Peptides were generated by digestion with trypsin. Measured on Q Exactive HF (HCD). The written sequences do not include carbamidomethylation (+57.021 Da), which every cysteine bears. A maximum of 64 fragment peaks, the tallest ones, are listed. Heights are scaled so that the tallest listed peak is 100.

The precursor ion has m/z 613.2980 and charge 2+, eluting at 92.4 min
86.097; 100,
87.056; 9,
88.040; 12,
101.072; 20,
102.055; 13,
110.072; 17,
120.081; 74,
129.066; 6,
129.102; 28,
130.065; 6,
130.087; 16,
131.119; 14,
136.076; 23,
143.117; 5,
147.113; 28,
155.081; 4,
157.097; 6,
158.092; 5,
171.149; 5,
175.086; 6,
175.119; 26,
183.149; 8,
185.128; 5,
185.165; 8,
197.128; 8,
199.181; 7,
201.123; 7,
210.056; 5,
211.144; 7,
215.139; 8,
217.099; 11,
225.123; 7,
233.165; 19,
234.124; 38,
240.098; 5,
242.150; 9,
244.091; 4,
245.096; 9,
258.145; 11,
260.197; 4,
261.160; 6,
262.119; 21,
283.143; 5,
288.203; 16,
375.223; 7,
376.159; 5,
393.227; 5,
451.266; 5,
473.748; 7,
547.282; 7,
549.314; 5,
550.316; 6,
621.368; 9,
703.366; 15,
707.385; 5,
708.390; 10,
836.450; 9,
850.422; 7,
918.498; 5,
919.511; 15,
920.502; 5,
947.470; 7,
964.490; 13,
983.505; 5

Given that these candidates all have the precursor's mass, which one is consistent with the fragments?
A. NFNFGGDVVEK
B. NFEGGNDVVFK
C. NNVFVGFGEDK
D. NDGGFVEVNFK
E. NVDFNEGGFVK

Candidate A, NFNFGGDVVEK. Matches (b and y ions) = 7 for A, 3 for B, 1 for C, 1 for D and 1 for E.

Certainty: 99%
Peak annotations: 147.113 y1, 375.223 y3, 703.366 y7, 850.422 y8, 964.490 y9, 262.119 b2, 376.159 b3, 129.102 y1-H2O, 130.087 y1-NH3, 258.145 y2-H2O, 245.096 b2-NH3, 87.056 a1, 234.124 a2, 88.040 imm. D, 102.055 imm. E, 120.081 imm. F